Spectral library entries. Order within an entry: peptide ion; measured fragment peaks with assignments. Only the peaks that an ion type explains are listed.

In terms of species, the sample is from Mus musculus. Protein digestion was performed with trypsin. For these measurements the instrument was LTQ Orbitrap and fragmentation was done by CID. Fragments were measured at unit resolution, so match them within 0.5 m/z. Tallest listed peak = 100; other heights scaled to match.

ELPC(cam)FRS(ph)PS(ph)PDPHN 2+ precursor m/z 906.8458
367.1; 23 <y3>
579.4; 8 <y5>
786.0; 42 <y12(2+)>
843.3; 15 <y7>
844.2; 5 <y7+i>
858.3; 100 <p-H3PO4(2+)>
897.9; 10 <p-H2O(2+)>
952.5; 19 <b7-H2O>
1215.6; 3 <y10-H3PO4>
Conf.: firm

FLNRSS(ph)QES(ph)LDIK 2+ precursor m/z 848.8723
655.1; 2 <y5>
687.3; 2 <b6-H3PO4>
799.8; 100 <p-H3PO4(2+)>
1079.4; 3 <y8>
1339.3; 3 <b11-H3PO4>
1437.3; 9 <b11>
1452.5; 2 <b12-H3PO4>
Conf.: good